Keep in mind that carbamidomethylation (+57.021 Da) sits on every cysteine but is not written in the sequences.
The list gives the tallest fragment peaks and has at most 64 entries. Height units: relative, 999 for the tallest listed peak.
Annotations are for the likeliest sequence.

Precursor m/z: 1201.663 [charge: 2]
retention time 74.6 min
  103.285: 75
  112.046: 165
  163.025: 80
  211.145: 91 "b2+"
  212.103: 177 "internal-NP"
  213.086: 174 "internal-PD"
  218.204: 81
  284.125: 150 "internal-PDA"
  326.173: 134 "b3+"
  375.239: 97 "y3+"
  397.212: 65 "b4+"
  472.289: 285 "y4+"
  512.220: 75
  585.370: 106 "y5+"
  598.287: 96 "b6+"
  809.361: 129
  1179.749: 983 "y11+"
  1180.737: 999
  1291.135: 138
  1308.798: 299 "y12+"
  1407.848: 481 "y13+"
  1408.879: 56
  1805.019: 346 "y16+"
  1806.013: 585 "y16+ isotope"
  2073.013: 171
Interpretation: LPDASNPNWVEPGIILTIPSIR (confidence 90%)
Modified residues: none
Elemental formula: C110H176N28O32
Calculated mass: 2401.3005 Da
Backbone bonds with an ion: 10 of 21
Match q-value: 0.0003
Source protein: Treponemal membrane protein (TPE_0312, S5ZXV9)
Measured neutral mass: 2401.311 Da
Residues the ladder does not order: L1-P2, S5-N6, P7-W9, P12-T17, S20-R22

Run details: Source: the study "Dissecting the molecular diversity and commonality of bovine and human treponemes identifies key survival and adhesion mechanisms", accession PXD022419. Conditions of this sample: organism: Treponema pedis; material: cell pellet. Protease for the digest: trypsin. Which instrument? Q Exactive.